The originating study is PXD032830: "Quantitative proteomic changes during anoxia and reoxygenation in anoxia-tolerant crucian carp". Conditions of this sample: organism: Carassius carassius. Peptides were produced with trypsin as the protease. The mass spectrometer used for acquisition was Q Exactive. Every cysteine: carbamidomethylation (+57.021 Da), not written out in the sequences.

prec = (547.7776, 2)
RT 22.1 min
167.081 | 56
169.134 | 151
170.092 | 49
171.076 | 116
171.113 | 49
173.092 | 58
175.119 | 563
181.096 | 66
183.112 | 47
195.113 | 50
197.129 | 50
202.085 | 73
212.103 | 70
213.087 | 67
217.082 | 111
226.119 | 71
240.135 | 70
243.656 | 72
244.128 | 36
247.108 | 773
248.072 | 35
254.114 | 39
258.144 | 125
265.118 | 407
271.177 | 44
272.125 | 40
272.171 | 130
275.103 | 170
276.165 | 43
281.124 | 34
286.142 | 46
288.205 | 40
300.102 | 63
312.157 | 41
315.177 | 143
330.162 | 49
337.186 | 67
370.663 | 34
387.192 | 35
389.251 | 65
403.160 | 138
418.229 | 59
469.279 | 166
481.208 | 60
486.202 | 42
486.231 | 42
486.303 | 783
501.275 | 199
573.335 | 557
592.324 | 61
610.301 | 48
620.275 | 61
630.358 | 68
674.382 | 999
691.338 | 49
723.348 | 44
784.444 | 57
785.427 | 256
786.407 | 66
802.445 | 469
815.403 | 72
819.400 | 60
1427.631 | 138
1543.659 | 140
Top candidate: EYQTSPTLR
Posterior probability: 99%
PTMs: none; Chemical formula: C47H75N13O17; Calculated monoisotopic mass: 1093.5404 Da; Precursor mass error: +0.2 ppm; Explained intensity: 51%; Backbone bonds with an ion: 7 of 8; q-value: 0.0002; Observed mass: 1093.541 Da; Residues the ladder does not order: E1-Y2
Peak labels: 674.38 [y6], 486.30 [y4], 175.12 [y1], 573.34 [y5], 802.45 [y7], 265.12 [a2], 275.10 [b2-H2O], 469.28 [y4-NH3], 403.16 [b3-H2O], 243.66 [y4++], 389.25 [y3], 286.14 [internal TSP], 271.18 [y2-NH3], 288.21 [y2]